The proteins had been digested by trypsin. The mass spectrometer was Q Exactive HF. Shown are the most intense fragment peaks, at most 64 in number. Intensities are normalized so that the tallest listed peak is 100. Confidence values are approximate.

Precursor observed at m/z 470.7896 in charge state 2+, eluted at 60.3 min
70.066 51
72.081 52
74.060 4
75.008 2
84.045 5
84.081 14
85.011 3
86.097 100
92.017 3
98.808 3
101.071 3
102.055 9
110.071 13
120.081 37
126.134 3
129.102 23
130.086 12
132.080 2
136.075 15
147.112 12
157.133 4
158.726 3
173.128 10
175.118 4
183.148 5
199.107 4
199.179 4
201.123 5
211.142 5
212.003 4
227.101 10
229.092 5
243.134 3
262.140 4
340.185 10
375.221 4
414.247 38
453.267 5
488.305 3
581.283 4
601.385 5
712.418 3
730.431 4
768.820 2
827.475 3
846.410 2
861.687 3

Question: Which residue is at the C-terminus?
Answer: Lysine, i.e. K.

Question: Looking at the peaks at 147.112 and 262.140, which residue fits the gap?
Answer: The match is aspartate (D): gap 115.028, residue mass 115.027.

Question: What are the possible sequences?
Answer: {"LPELLIDK": "secure"}

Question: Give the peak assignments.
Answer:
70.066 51 imm(P)
72.081 52 ?
74.060 4 ?
75.008 2 ?
84.045 5 imm(E-H2O)
84.081 14 imm(K-NH3)
85.011 3 ?
86.097 100 imm(L/I)
92.017 3 ?
98.808 3 ?
101.071 3 ?
102.055 9 imm(E)
110.071 13 ?
120.081 37 ?
126.134 3 ?
129.102 23 y1-H2O
130.086 12 y1-NH3
132.080 2 ?
136.075 15 ?
147.112 12 y1
157.133 4 ?
158.726 3 ?
173.128 10 ?
175.118 4 ?
183.148 5 a2
199.107 4 int(PE-CO)
199.179 4 ?
201.123 5 ?
211.142 5 b2
212.003 4 ?
227.101 10 int(PE)
229.092 5 ?
243.134 3 int(EL)
262.140 4 y2
340.185 10 b3
375.221 4 y3
414.247 38 y7++
453.267 5 b4
488.305 3 y4
581.283 4 ?
601.385 5 y5
712.418 3 y6-H2O
730.431 4 y6
768.820 2 ?
827.475 3 y7
846.410 2 ?
861.687 3 ?

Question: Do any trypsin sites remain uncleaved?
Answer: None present.

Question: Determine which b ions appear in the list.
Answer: b2, b3 and b4.